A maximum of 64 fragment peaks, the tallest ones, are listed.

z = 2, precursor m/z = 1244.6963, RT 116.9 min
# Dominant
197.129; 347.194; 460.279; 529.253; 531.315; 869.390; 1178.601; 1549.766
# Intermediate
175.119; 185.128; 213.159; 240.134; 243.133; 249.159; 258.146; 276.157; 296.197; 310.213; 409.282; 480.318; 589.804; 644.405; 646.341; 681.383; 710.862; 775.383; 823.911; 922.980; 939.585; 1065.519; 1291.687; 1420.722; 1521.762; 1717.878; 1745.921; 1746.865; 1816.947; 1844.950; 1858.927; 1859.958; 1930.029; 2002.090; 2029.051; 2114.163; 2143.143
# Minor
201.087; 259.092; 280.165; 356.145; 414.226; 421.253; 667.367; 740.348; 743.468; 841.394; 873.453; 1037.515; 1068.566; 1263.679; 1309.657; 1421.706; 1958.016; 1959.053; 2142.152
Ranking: {"AWRDPNEPVLLEEPVVLALAEK": "99%"}
Modified residues: none
Matched intensity: 80%
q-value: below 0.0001
Protein: Aldo-keto reductase family 1 member A1 (AKR1A1, A0ABI8A098)
Residues: 225-246
Taxon: Felis catus
Stretches of unproven order: A1-R3, P5-N6, P8-V9, E21-K22
Assigned peaks:
LA internal	185.13
PV internal	197.13
AE internal	201.09
VL internal	213.16
LE internal	243.13
y2-18	258.15
EE internal	259.09
y2	276.16
PVV internal	296.20
PVL internal	310.21
y3	347.19
EEP internal	356.15
PVVL internal	409.28
b3	414.23
y4	460.28
PVVLA internal	480.32
b4	529.25
y5	531.32
y6	644.41
b11^2	646.34
PVLLEE internal	681.38
b12^2	710.86
b6	740.35
y7	743.47
b13^2	775.38
b14^2	823.91
a7	841.39
b7	869.39
b15^2	873.45
b16^2	922.98
y9	939.59
a9	1037.52
b9	1065.52
b10	1178.60
a11	1263.68
b11	1291.69
b12	1420.72
a13	1521.76
b13	1549.77
b16	1844.95
b17	1958.02
b18	2029.05
a19	2114.16
b19	2142.15
b19 iso1	2143.14

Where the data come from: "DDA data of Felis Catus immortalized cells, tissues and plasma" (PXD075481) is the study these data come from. Source species: Felis catus. Recorded for this sample: material: brain tissue; health: healthy. Protein cleavage by trypsin. Instrument used: Q Exactive HF. Fragmentation used: HCD.